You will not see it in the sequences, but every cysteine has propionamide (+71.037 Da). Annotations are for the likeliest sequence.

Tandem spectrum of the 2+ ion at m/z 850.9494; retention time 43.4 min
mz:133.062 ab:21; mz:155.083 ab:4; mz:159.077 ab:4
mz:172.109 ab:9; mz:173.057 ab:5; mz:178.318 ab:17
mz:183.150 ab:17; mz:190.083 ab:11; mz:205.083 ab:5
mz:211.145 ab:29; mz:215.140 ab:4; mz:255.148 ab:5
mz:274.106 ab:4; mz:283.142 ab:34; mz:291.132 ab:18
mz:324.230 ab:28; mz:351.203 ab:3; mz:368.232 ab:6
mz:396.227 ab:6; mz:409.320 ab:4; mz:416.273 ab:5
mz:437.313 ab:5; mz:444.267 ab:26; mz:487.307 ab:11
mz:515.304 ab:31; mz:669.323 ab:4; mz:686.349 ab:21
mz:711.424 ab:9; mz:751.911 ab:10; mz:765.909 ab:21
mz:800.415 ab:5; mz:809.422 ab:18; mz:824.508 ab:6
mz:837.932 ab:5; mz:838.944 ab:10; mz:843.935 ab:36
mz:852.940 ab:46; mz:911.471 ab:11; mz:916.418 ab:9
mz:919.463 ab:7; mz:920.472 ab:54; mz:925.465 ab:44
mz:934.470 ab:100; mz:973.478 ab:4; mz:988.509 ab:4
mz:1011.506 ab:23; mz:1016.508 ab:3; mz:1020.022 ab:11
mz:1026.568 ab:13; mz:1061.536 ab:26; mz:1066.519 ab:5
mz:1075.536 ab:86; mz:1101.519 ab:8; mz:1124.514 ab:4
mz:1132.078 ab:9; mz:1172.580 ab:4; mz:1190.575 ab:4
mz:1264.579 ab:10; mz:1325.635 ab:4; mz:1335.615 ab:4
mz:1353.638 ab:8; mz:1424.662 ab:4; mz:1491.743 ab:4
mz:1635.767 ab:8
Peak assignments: y2 +GE 205.083, y11 1101.519, y12 +Y 1264.579, b2 +PL 211.145, b3 +L 324.230, b4 +I 437.313, y3-H2O 274.106, a2 183.150, a4 409.320
Candidates, best first:
1) PLLIYGKPEAQQASGE: 0.60

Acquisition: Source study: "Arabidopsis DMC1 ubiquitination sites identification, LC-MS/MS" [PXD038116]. The sample: organism: Arabidopsis thaliana; material: recombinant DMC1 protein purified from Escherichia coli; treatment: in vitro ubiquitination assay. Digest: trypsin. Analysis was carried out on Orbitrap Fusion Lumos.